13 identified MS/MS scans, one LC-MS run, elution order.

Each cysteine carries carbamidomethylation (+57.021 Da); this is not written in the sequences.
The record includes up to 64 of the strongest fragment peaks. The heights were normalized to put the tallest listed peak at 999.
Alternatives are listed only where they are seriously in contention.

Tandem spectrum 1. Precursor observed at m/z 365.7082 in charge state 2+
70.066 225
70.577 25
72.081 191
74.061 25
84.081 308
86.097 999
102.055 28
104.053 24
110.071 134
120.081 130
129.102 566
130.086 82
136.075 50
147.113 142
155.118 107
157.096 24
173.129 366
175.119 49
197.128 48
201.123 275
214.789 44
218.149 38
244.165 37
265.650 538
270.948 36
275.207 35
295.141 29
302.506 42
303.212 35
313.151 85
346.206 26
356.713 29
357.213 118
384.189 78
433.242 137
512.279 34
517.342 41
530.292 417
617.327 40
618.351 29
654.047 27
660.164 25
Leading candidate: LSPSQAK
Probability correct: 99%
Annotated peaks:
70.066,imm P
84.081,imm K-NH3
86.097,imm L/I
129.102,y1-H2O
130.086,y1-NH3
147.113,y1
173.129,a2
201.123,b2
218.149,y2
265.650,y5^2+
295.141,int(PSQ-H2O)
313.151,int(PSQ)
346.206,y3
384.189,int(PSQA)
433.242,y4
512.279,y5-H2O
530.292,y5
617.327,y6

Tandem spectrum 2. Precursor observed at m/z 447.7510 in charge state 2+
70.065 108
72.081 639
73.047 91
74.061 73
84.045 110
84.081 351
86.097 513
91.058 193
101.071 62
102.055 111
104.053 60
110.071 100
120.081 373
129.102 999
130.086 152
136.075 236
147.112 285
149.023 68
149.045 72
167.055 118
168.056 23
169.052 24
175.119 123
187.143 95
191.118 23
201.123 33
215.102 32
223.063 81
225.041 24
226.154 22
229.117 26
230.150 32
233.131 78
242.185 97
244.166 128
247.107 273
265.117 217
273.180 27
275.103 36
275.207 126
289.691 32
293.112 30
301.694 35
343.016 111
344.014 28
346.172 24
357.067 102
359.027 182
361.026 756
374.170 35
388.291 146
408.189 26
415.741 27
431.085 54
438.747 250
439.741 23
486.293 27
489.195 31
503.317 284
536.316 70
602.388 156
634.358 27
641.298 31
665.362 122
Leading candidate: EYVDLKK
Probability correct: 99%
Annotated peaks:
72.081,imm V
84.045,imm E-H2O
84.081,imm K-NH3
86.097,imm L/I
102.055,a1
129.102,y1-H2O
130.086,y1-NH3
136.075,imm Y
147.112,y1
265.117,a2
275.103,b2-H2O
275.207,y2
293.112,b2
301.694,y5^2+
374.170,b3-H2O
388.291,y3
438.747,precursor-H2O^2+
486.293,y4-NH3
489.195,b4-H2O
503.317,y4
602.388,y5

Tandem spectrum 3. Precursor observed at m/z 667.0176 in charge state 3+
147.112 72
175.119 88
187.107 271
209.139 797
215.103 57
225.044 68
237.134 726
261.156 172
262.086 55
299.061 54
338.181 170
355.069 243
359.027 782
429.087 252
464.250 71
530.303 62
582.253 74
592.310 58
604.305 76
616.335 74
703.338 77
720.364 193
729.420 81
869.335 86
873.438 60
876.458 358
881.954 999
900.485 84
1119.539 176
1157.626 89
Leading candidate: HVPEIEHEKEQLGAQVR
Probability correct: 90%
Annotated peaks:
175.119,y1
209.139,a2
237.134,b2
530.303,y5
873.438,y15-NH3^2+
881.954,y15^2+
900.485,y8
1157.626,y10

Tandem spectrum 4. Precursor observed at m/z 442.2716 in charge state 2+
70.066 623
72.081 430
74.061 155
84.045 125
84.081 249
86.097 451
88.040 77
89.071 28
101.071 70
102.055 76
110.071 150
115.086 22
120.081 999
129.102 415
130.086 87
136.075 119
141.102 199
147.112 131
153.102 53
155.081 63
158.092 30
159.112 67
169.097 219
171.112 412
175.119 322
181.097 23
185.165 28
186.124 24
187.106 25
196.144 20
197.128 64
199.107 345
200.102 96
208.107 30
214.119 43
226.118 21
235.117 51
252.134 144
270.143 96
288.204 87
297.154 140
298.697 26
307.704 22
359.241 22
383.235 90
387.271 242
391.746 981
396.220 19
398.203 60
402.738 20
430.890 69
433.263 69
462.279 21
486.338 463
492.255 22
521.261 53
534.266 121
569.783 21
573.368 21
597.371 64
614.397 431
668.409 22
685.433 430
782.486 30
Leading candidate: TPAQVVLR
Probability correct: 99%
Annotated peaks:
70.066,imm P
72.081,imm V
74.061,a1
84.045,imm Q-NH3
86.097,imm L/I
101.071,imm Q
141.102,int(PA-CO)
158.092,y1-NH3
169.097,int(PA)
171.112,a2
175.119,y1
181.097,b2-H2O
199.107,b2
200.102,int(AQ)
252.134,b3-H2O
270.143,b3
288.204,y2
297.154,int(PAQ)
307.704,y5^2+
383.235,y7-NH3^2+
387.271,y3
391.746,y7^2+
398.203,b4
433.263,precursor-H2O^2+
486.338,y4
597.371,y5-NH3
614.397,y5
668.409,y6-NH3
685.433,y6
782.486,y7

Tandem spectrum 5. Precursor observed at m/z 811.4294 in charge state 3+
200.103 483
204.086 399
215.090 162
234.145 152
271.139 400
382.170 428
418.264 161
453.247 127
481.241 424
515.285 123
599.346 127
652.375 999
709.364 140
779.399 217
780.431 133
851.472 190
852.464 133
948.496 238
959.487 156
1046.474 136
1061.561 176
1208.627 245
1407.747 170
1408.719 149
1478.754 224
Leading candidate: QAAQVQTQVAAQTQQAQPHALSK
Probability correct: 90%
Annotated peaks:
200.103,b2
234.145,y2
271.139,b3
382.170,b4-NH3
418.264,y4
481.241,b5-NH3
652.375,y6
709.364,b7-H2O
780.431,y7
851.472,y8
959.487,y18-NH3^2+
1208.627,y11
1407.747,y13
1478.754,y14

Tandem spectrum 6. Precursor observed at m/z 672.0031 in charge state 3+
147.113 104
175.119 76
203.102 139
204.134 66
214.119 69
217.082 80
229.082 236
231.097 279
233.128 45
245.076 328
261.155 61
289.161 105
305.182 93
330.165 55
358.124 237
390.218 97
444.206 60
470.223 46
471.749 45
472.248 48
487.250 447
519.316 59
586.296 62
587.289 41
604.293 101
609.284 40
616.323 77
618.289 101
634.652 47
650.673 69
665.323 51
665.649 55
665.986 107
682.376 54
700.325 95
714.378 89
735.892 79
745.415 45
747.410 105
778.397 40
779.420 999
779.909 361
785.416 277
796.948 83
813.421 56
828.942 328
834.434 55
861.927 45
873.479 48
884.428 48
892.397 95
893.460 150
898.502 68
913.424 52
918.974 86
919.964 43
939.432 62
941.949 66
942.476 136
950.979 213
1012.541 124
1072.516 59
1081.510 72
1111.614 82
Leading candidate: [+42.0106]-ADEVSRPM[+15.9949]KYPYTLSAK
Probability correct: 99%
Annotated peaks:
147.113,y1
217.082,int(DE-CO)
229.082,b2
245.076,int(DE)
305.182,y3
358.124,b3
390.218,y7^2+
471.749,y8^2+
472.248,int(EVSR)
519.316,y5
609.284,b10-H2O^2+
618.289,b10^2+
650.673,precursor-CH4SO^3+
682.376,y6
700.325,b6
735.892,y12^2+
796.948,y14-CH4SO^2+
828.942,y14^2+
893.460,y15^2+
918.974,y16-CH4SO^2+
950.979,y16^2+
1072.516,b9

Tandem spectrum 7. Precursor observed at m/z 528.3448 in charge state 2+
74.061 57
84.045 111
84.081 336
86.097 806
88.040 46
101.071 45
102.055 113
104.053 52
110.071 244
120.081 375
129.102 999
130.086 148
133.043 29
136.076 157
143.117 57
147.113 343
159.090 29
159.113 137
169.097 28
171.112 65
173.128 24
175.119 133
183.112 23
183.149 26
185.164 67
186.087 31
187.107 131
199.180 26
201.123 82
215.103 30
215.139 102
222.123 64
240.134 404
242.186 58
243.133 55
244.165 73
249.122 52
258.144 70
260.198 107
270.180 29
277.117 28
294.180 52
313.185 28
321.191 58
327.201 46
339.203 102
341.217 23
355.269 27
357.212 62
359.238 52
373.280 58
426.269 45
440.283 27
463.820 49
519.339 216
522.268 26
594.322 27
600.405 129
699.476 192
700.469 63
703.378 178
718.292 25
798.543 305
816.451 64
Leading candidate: EKVVNILLK
Probability correct: 99%
Annotated peaks:
84.045,imm E-H2O
84.081,imm K-NH3
86.097,imm L/I
102.055,a1
129.102,y1-H2O
130.086,y1-NH3
147.113,y1
240.134,b2-H2O
242.186,y2-H2O
258.144,b2
260.198,y2
313.185,int(VVN)
327.201,int(VNI)
339.203,b3-H2O
341.217,int(NIL)
355.269,y3-H2O
357.212,b3
373.280,y3
426.269,int(VVNI)
440.283,int(VNIL)
463.820,y8^2+
519.339,precursor-H2O^2+
600.405,y5
699.476,y6
798.543,y7

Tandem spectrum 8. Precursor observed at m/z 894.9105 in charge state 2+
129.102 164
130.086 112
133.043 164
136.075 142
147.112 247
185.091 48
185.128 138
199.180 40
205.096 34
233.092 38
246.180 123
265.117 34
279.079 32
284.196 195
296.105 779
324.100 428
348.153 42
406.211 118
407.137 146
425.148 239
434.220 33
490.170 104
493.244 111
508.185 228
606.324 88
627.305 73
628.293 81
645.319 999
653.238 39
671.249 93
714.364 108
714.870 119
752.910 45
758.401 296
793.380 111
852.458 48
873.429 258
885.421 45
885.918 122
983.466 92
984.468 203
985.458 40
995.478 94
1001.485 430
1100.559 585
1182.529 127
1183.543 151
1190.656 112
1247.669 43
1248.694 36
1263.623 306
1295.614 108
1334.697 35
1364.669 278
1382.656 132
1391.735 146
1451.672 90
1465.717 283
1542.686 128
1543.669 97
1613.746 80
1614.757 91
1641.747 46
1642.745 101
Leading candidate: CYTTYVQDLPNGTEK
Probability correct: 99%
Annotated peaks:
129.102,y1-H2O
130.086,y1-NH3
133.043,a1
136.075,imm Y
147.112,y1
265.117,int(YT)
296.105,a2
324.100,b2
407.137,b3-H2O
425.148,b3
434.220,y4
508.185,b4-H2O
627.305,y6-H2O
628.293,y6-NH3
645.319,y6
671.249,b5-H2O
758.401,y7
873.429,y8
983.466,y9-H2O
984.468,y9-NH3
1001.485,y9
1100.559,y10
1263.623,y11
1364.669,y12
1465.717,y13

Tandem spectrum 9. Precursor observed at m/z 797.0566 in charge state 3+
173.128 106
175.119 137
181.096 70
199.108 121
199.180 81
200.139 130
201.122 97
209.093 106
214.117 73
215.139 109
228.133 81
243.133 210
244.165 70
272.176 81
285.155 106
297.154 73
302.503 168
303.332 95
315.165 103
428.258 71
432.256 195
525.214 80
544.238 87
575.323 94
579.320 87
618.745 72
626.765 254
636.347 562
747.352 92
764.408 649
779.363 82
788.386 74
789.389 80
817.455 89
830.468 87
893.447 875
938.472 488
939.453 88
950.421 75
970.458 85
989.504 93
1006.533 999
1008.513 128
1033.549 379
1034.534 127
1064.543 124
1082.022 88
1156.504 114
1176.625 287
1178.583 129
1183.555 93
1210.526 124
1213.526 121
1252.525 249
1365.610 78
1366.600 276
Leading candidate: EPPCKENTEQGILEQGFGTVR
Probability correct: 90%
Annotated peaks:
173.128,int(TV-CO)
175.119,y1
199.108,a2
201.122,int(TV)
209.093,b2-H2O
215.139,int(LE-CO)
243.133,int(LE)
432.256,y4
579.320,y5
626.765,b11-H2O^2+
636.347,y6
764.408,y7
893.447,y8
970.458,b17-H2O^2+
989.504,y9-NH3
1006.533,y9
1082.022,y19^2+
1176.625,y11
1213.526,b10
1252.525,b11-H2O
1365.610,b12-H2O
1366.600,b12-NH3

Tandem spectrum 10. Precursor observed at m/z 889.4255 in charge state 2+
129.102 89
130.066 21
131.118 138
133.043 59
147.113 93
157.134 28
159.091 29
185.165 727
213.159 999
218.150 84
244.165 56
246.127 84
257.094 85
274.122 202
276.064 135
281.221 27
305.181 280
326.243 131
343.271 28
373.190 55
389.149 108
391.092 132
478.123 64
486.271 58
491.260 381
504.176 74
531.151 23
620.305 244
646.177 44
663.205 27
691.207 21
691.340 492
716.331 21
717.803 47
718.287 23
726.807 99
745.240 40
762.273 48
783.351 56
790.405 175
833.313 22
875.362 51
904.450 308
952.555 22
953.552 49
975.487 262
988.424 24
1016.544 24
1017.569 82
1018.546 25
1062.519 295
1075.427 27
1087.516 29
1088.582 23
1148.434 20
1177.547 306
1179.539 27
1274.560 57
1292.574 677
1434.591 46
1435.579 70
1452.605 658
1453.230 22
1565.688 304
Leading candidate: LVICDDSANVAEWSAK
Probability correct: 99%
Annotated peaks:
129.102,y1-H2O
133.043,imm C(cam)
147.113,y1
159.091,imm W
185.165,a2
213.159,b2
218.150,y2
246.127,int(IC-CO)
274.122,int(IC)
276.064,int(CD)
305.181,y3
326.243,b3
373.190,int(VIC)
389.149,int(ICD)
391.092,int(CDD)
478.123,int(CDDS)
486.271,b4
491.260,y4
504.176,int(ICDD)
620.305,y5
691.340,y6
716.331,b6
717.803,y13-H2O^2+
718.287,y13-NH3^2+
726.807,y13^2+
783.351,y14^2+
790.405,y7
904.450,y8
975.487,y9
1062.519,y10
1087.516,b10
1177.547,y11
1274.560,y12-H2O
1292.574,y12
1434.591,y13-H2O
1435.579,y13-NH3
1452.605,y13
1565.688,y14

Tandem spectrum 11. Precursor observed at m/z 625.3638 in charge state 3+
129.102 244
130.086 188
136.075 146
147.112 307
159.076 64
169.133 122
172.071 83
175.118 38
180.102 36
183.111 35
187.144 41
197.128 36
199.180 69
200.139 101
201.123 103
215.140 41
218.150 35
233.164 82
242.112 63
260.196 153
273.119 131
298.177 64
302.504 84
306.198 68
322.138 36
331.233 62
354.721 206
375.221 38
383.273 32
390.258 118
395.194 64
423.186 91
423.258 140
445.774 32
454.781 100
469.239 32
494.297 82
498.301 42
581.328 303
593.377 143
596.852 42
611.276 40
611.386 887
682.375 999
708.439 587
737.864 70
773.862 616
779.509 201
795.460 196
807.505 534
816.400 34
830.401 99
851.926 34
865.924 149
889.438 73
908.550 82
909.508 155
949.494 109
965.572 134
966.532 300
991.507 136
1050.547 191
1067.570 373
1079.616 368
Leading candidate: ILRLDPVTGNITSAYLK
Probability correct: 99%
Annotated peaks:
129.102,y1-H2O
130.086,y1-NH3
136.075,imm Y
147.112,y1
159.076,int(TG)
169.133,int(PV-CO)
172.071,int(GN)
183.111,int(VT-H2O)
187.144,int(IT-CO)
197.128,int(PV)
199.180,a2
201.123,int(VT)
215.140,int(IT)
260.196,y2
273.119,int(TGN)
298.177,int(PVT)
306.198,b5^2+
322.138,int(SAY)
354.721,b6^2+
383.273,b3
423.186,int(TSAY)
423.258,y3
445.774,b8-H2O^2+
454.781,b8^2+
469.239,int(PVTGN)
494.297,y4
498.301,int(LRLD)
581.328,y5
593.377,b5-H2O
596.852,b11^2+
611.386,b5
682.375,y6
708.439,b6
779.509,a7
795.460,y7
807.505,b7
908.550,b8
909.508,y8
949.494,y9-NH3
965.572,b9
966.532,y9
1050.547,y10-NH3
1067.570,y10
1079.616,b10

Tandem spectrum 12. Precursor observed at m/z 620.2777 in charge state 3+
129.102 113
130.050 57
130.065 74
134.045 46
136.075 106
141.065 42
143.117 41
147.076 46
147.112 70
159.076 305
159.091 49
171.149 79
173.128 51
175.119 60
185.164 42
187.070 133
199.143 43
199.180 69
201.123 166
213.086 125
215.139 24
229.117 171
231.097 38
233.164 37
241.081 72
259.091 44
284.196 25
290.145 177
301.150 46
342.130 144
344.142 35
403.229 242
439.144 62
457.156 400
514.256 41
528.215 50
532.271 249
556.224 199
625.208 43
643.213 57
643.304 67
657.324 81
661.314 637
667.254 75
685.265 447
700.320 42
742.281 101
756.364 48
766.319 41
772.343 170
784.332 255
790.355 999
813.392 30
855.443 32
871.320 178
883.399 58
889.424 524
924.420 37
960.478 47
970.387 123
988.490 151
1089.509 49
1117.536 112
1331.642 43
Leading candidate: DAPDEDVEVVEEELRD
Probability correct: 99%
Annotated peaks:
134.045,y1
159.076,a2
171.149,int(VV-CO)
187.070,b2
199.143,int(VV)
201.123,int(VE-CO)
213.086,int(PD)
229.117,int(VE)
231.097,int(EE-CO)
241.081,int(EE-H2O)
259.091,int(EE)
290.145,y2
342.130,int(PDE)
344.142,int(EDV)
403.229,y3
457.156,int(PDED)
514.256,y4-H2O
532.271,y4
556.224,int(PDEDV)
625.208,b6-H2O
643.213,b6
643.304,y5-H2O
661.314,y5
685.265,int(PDEDVE)
742.281,b7
772.343,y6-H2O
790.355,y6
871.320,b8
889.424,y7
988.490,y8
1117.536,y9

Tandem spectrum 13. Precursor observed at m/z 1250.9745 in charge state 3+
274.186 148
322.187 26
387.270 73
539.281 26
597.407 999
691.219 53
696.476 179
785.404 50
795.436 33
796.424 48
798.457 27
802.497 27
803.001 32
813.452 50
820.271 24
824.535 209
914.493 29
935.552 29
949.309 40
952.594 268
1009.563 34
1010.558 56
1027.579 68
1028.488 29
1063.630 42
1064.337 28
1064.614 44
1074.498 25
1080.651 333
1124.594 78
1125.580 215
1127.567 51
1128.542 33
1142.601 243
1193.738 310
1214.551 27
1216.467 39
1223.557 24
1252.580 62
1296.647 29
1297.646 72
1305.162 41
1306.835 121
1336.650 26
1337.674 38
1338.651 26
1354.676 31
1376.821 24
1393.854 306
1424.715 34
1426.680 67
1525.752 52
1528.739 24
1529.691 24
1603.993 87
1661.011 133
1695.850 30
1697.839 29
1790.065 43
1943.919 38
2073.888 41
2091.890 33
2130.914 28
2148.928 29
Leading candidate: QTKPTTGVTLDPDSM[+15.9949]EDEEGPISLLQQQVPLIVR
Probability correct: 99%
Annotated peaks:
274.186,y2
387.270,y3
539.281,b5-NH3
597.407,y5
691.219,int(PDSM[+15.9949]ED)
696.476,y6
795.436,b8-H2O
796.424,b8-NH3
802.497,y14^2+
803.001,y14^2+ M+1
813.452,b8
824.535,y7
914.493,b9
952.594,y8
1009.563,b10-H2O
1010.558,b10-NH3
1027.579,b10
1063.630,y9-NH3
1080.651,y9
1124.594,b11-H2O
1125.580,b11-NH3
1142.601,b11
1193.738,y10
1296.647,y23-NH3^2+
1305.162,y23^2+
1354.676,b13
1376.821,y12-NH3
1393.854,y12
1603.993,y14
1661.011,y15
1790.065,y16
2073.888,b19-NH3
2130.914,b20-NH3

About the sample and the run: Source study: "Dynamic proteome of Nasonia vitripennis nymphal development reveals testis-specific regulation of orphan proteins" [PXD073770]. The material is from Nasonia vitripennis. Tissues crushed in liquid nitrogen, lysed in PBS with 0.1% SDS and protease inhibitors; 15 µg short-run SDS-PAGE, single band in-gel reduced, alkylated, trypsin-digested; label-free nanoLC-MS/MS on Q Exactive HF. Cleaved with trypsin. Instrument | Q Exactive HF.